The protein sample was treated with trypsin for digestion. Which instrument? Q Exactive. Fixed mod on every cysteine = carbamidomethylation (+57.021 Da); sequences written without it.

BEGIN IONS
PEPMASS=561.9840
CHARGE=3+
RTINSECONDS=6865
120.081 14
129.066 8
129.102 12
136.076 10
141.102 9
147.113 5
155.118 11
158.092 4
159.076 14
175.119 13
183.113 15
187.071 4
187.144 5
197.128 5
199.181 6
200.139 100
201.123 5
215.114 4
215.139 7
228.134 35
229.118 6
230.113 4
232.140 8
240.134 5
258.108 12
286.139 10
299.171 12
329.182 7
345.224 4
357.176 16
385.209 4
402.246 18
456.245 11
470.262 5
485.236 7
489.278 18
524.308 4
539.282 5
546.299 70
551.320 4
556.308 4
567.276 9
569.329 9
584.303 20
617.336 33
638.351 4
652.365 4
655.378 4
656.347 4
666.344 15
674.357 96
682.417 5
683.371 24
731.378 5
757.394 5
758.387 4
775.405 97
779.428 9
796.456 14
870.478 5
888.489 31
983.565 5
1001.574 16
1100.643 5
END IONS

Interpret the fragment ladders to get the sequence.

The precursor's neutral mass is 1682.930 Da, given m/z 561.9840 and charge 3+.

y fragments, read from the C-terminus, starting with one water and one proton (19.018):
y1 175.119: +156.101 = R
y2 232.140: +57.021 = G
y3 345.224: +113.084 = L/I
y4 402.246: +57.022 = G
y5 489.278: +87.032 = S
y6 546.299: +57.021 = G
y7 617.336: +71.037 = A
y8 674.357: +57.021 = G
y9 775.405: +101.048 = T
y10 888.489: +113.084 = L/I
y11 1001.574: +113.085 = L/I
y12 1100.643: +99.069 = V
Interval from the last y ion to the full peptide (MH+): 583.29 = an unassigned stretch

Beginning at a proton (1.007), read the b ions from the N-terminus:
b2 228.134: +227.127 = a gap, perhaps A + R, or L/I + N, or Q + V
b3 299.171: +71.037 = A
b(n) 485.236: +186.065 = a gap, perhaps W, or A + D, or E + G
b(n) 584.303: +99.067 = V
b(n) 683.371: +99.068 = V
b(n) 796.456: +113.085 = L/I

Sequence with mass gaps: {227.127}A{186.065}VVLLTGAGSGLGR. L stands for leucine or isoleucine, which have the same mass.

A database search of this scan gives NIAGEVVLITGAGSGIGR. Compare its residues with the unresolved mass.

NI weighs 227.127, for the gap of 227.127.
GE weighs 186.064, for the gap of 186.065.
The peptide's calculated mass is 1682.932 Da.

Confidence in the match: confident
Annotation: 175.119 y1, 232.140 y2, 345.224 y3, 402.246 y4, 489.278 y5, 546.299 y6, 617.336 y7, 674.357 y8, 775.405 y9, 888.489 y10, 1001.574 y11, 1100.643 y12, 228.134 b2, 299.171 b3, 485.236 b5, 584.303 b6, 683.371 b7, 796.456 b8, 158.092 y1-NH3, 215.114 y2-NH3, 656.347 y8-H2O, 757.394 y9-H2O, 870.478 y10-H2O, 983.565 y11-H2O, 567.276 b6-NH3, 666.344 b7-NH3, 779.428 b8-NH3, 200.139 a2, 655.378 a7, 556.308 parent-NH3^3, 129.066 int. AG, 159.076 int. TG, 187.071 int. GE, 187.144 int. IT-CO, 197.128 int. IT-H2O, 201.123 int. EV-CO, 215.139 int. IT, 229.118 int. EV, 230.113 int. TGA, 258.108 int. AGE, 286.139 int. GEV, 357.176 int. AGEV, 385.209 int. GEVV